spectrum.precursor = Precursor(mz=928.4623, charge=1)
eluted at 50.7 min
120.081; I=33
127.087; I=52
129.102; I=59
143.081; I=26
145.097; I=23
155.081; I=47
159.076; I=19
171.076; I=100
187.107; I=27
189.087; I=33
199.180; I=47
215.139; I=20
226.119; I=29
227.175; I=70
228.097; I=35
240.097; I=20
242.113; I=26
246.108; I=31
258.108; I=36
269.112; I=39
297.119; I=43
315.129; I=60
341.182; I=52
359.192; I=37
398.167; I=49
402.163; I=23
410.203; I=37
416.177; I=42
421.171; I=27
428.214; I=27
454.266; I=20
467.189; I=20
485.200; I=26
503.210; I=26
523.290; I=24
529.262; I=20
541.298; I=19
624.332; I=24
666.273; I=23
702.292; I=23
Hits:
* ILTGSSTSY - highly likely
Formula: C40H65N9O16; Precursor mass error: +0.1 ppm; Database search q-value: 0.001; Organism: Homo sapiens
Labelled peaks: 269.112 -> y2; 702.292 -> y7; 227.175 -> b2; 454.266 -> b5-H2O; 541.298 -> b6-H2O; 199.180 -> a2

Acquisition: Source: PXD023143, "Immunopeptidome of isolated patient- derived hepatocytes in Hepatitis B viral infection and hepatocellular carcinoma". The sample comes from Homo sapiens. Conditions of this sample: extract: HLA-I bound peptides (immunoprecipitation). Proteolytic digestion was not part of the sample preparation. MS instrument: Orbitrap Fusion Lumos | fragmentation: HCD.